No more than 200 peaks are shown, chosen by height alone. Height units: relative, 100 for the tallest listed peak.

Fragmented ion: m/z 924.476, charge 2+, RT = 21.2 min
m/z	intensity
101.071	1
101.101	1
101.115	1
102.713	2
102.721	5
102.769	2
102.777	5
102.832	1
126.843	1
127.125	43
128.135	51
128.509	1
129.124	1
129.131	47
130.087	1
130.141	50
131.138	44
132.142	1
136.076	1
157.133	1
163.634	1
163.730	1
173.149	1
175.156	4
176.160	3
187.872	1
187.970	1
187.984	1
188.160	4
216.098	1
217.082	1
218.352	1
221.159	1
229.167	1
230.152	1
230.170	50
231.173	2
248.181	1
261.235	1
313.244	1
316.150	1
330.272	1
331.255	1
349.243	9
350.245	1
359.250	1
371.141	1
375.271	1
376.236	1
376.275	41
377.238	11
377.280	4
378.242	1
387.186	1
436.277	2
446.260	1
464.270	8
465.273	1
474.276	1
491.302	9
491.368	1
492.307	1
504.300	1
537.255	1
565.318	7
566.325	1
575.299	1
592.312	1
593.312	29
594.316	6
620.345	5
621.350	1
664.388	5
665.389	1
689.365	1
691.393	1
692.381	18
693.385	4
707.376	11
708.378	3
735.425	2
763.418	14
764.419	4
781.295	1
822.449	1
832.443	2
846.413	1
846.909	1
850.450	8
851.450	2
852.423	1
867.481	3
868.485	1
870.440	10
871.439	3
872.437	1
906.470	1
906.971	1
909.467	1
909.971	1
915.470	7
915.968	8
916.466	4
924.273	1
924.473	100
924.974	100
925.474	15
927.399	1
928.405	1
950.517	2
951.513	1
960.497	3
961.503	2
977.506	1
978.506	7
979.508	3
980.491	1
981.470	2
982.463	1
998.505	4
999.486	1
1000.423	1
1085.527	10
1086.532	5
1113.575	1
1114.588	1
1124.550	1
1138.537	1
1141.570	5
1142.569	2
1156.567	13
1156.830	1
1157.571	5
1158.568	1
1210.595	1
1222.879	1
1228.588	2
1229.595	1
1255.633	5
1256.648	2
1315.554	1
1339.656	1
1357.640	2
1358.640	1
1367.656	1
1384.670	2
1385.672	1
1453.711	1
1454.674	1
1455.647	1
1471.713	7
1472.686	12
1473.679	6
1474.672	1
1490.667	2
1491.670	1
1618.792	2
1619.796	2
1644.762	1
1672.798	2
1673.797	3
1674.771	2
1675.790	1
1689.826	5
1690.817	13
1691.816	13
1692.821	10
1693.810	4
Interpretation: (tmt)-FSEVASQYSEDK(tmt)
Assignment confidence: high
Modifications: a TMT 6/10/11-plex tag on the N-terminus and a TMT 6/10/11-plex tag on K12 | Chemical formula: C76[13C]8H128N16[15N]2O28 | Intensity explained: 87% | Cleavages seen: 11 of 11 | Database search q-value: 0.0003 | Precursor neutral mass: 1846.937 Da
Matched peaks:
m/z 101.071: imm(Q)
m/z 127.125: tag reporter
m/z 128.135: tag reporter
m/z 129.124: tag reporter
m/z 129.131: tag reporter
m/z 130.141: tag reporter
m/z 131.138: tag reporter
m/z 132.142: tag reporter isotope
m/z 136.076: imm(Y)
m/z 216.098: internal SQ
m/z 217.082: internal SE
m/z 230.170: cleaved tag
m/z 231.173: cleaved tag isotope
m/z 316.150: internal SEV
m/z 349.243: a(1)
m/z 350.245: a(1) isotope
m/z 359.250: y(1)-NH3
m/z 376.275: y(1)
m/z 377.238: b(1)
m/z 377.280: y(1) isotope
m/z 378.242: b(1) isotope
m/z 387.186: internal SEVA
m/z 436.277: a(2)
m/z 446.260: b(2)-H2O
m/z 464.270: b(2)
m/z 465.273: b(2) isotope
m/z 474.276: y(2)-NH3
m/z 491.302: y(2)
m/z 492.307: y(2) isotope
m/z 565.318: a(3)
m/z 566.325: a(3) isotope
m/z 575.299: b(3)-H2O
m/z 593.312: b(3)
m/z 594.316: b(3) isotope
m/z 620.345: y(3)
m/z 621.350: y(3) isotope
m/z 664.388: a(4)
m/z 665.389: a(4) isotope
m/z 689.365: y(4)-H2O
m/z 692.381: b(4)
m/z 693.385: b(4) isotope
m/z 707.376: y(4)
m/z 708.378: y(4) isotope
m/z 735.425: a(5)
m/z 763.418: b(5)
m/z 764.419: b(5) isotope
m/z 832.443: b(6)-H2O
m/z 850.450: b(6)
m/z 851.450: b(6) isotope
m/z 852.423: y(5)-H2O
m/z 870.440: y(5)
m/z 871.439: y(5) isotope
m/z 872.437: y(5) 2nd isotope
m/z 915.470: precursor-H2O²⁺
m/z 915.968: precursor-H2O²⁺ isotope
m/z 916.466: precursor-H2O²⁺ 2nd isotope
m/z 924.473: precursor²⁺
m/z 924.974: precursor²⁺ isotope
m/z 925.474: precursor²⁺ 2nd isotope
m/z 950.517: a(7)
m/z 951.513: a(7) isotope
m/z 960.497: b(7)-H2O
m/z 961.503: b(7)-H2O isotope
m/z 978.506: b(7)
m/z 979.508: b(7) isotope
m/z 980.491: y(6)-H2O
m/z 981.470: y(6)-NH3
m/z 998.505: y(6)
m/z 1085.527: y(7)
m/z 1086.532: y(7) isotope
m/z 1113.575: a(8)
m/z 1114.588: a(8) isotope
m/z 1124.550: b(8)-NH3
m/z 1141.570: b(8)
m/z 1142.569: b(8) isotope
m/z 1156.567: y(8)
m/z 1157.571: y(8) isotope
m/z 1158.568: y(8) 2nd isotope
m/z 1210.595: b(9)-H2O
m/z 1255.633: y(9)
m/z 1256.648: y(9) isotope
m/z 1357.640: b(10)
m/z 1358.640: b(10) isotope
m/z 1367.656: y(10)-NH3
m/z 1384.670: y(10)
m/z 1385.672: y(10) isotope
m/z 1453.711: y(11)-H2O
m/z 1454.674: b(11)-H2O
m/z 1455.647: b(11)-NH3
m/z 1471.713: y(11)
m/z 1472.686: b(11)
m/z 1473.679: b(11) isotope
m/z 1474.672: b(11) 2nd isotope

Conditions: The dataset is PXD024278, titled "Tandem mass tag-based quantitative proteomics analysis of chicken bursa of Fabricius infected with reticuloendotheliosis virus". Taxonomy: Gallus gallus. The sample: strain: specific-pathogen-free chicken; material: bursa of Fabricius; fraction: 5. For digestion, trypsin was used. For these measurements the instrument was Q Exactive Plus and fragmentation was done by HCD.